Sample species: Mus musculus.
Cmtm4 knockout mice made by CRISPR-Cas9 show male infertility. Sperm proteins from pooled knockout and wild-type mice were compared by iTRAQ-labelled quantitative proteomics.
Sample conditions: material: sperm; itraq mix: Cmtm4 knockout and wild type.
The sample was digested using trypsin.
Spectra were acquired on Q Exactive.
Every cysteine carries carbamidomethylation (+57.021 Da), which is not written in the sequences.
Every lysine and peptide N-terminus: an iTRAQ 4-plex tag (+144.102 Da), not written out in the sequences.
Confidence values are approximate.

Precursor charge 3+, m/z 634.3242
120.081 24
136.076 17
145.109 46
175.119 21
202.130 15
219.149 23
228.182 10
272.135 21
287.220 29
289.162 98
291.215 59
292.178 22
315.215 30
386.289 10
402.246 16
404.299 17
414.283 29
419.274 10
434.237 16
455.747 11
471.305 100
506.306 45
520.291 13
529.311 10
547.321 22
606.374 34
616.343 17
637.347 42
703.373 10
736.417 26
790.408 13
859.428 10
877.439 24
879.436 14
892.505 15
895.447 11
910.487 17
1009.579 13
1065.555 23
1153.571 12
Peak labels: 175.119 (y1), 289.162 (y2), 910.487 (y6), 455.747 (y6²⁺), 1153.571 (y8), 292.178 (b1), 520.291 (b3), 272.135 (y2-NH3), 120.081 (imm F), 145.109 (tag ion)
Candidate sequences:
1) FVEDLNESFKDNR 0.99
Explained intensity: 29%
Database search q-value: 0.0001
Protein: Protein disulfide-isomerase TMX3 (Tmx3, Q8BXZ1)
Taxon: Mus musculus